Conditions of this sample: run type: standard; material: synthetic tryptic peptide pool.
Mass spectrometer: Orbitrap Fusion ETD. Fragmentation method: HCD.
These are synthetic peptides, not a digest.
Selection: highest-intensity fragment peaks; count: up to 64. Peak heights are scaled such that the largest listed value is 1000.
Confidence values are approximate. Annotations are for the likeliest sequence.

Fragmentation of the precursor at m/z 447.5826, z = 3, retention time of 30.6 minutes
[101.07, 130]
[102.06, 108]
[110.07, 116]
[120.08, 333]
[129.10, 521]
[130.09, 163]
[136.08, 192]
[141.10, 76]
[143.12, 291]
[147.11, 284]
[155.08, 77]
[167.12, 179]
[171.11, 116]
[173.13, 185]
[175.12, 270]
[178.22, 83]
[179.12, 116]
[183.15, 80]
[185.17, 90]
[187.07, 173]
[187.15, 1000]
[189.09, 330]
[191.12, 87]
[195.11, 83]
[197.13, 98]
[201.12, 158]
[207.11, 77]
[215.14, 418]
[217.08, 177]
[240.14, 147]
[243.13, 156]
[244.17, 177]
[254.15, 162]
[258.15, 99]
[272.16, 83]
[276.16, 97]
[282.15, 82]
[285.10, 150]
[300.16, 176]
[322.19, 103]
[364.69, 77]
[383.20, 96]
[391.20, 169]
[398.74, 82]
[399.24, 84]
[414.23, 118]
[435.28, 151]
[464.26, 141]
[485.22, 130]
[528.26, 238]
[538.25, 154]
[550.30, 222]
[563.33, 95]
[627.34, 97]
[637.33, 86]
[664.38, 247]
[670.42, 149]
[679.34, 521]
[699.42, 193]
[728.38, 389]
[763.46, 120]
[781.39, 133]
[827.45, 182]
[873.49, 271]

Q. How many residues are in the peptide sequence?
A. Number of residues: 12.

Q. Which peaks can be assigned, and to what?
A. 147.11 = y1 +K, 244.17 = y2 +P, 391.20 = y3 +M(ox), 528.26 = y4 +H, 627.34 = y5 +V, 728.38 = y6 +T, 364.69 = y6++, 827.45 = y7 +V, 414.23 = y7++, 243.13 = b2 +IE, 300.16 = b3 +G, 129.10 = y1-H2O, 130.09 = y1-NH3, 464.26 = y4-CH4SO, 563.33 = y5-CH4SO, 664.38 = y6-CH4SO, 763.46 = y7-CH4SO, 282.15 = b3-H2O, 215.14 = a2, 272.16 = a3, 485.22 = internal-TVHM(ox), 102.06 = immonium E, 110.07 = immonium H

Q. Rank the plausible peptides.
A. IEGITVTVHM(ox)PK (0.99)

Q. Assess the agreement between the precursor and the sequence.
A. Taking 447.5796 as the calculated m/z, the error equals +6.7 ppm.

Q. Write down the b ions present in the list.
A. b2 and b3.

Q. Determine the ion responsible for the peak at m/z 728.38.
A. The ion observed at m/z 728.38 is y6. It represents the last 6 residues (TVHMPK), charge 1+.

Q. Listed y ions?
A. y1, y2, y3, y4, y5, y6 and y7.